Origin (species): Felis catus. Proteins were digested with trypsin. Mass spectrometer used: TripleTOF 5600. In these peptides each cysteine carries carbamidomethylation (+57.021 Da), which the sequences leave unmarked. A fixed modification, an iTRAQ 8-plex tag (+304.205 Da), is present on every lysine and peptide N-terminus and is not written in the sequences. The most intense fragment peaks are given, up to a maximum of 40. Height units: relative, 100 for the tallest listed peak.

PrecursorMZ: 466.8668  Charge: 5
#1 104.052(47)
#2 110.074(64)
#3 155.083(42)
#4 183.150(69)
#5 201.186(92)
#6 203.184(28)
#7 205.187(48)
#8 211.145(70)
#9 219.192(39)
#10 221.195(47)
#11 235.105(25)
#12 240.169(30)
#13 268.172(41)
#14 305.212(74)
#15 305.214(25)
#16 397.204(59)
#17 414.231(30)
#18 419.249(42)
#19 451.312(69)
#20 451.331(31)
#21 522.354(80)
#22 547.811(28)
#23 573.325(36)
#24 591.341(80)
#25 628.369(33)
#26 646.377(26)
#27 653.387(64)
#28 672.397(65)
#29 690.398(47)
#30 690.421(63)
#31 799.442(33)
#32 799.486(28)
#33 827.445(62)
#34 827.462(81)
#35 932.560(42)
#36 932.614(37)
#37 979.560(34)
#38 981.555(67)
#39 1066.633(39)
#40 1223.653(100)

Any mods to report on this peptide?
None.

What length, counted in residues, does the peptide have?
16 residues.

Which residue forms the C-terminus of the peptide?
Lysine, i.e. K.

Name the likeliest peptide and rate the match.
NATVHPGLELPLMMAK
Confidence: 0.99

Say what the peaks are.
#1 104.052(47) [M immonium]
#2 110.074(64) [unknown]
#3 155.083(42) [unknown]
#4 183.150(69) [unknown]
#5 201.186(92) [unknown]
#6 203.184(28) [unknown]
#7 205.187(48) [unknown]
#8 211.145(70) [unknown]
#9 219.192(39) [unknown]
#10 221.195(47) [unknown]
#11 235.105(25) [unknown]
#12 240.169(30) [unknown]
#13 268.172(41) [unknown]
#14 305.212(74) [unknown]
#15 305.214(25) [unknown]
#16 397.204(59) [int PGLE]
#17 414.231(30) [b5(2+)]
#18 419.249(42) [b1]
#19 451.312(69) [y1]
#20 451.331(31) [unknown]
#21 522.354(80) [y2]
#22 547.811(28) [b8(2+)]
#23 573.325(36) [b3-H2O]
#24 591.341(80) [b3]
#25 628.369(33) [unknown]
#26 646.377(26) [unknown]
#27 653.387(64) [y3]
#28 672.397(65) [b4-H2O]
#29 690.398(47) [b4]
#30 690.421(63) [unknown]
#31 799.442(33) [unknown]
#32 799.486(28) [unknown]
#33 827.445(62) [unknown]
#34 827.462(81) [b5]
#35 932.560(42) [unknown]
#36 932.614(37) [unknown]
#37 979.560(34) [unknown]
#38 981.555(67) [unknown]
#39 1066.633(39) [unknown]
#40 1223.653(100) [b9]

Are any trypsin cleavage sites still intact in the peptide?
It has none.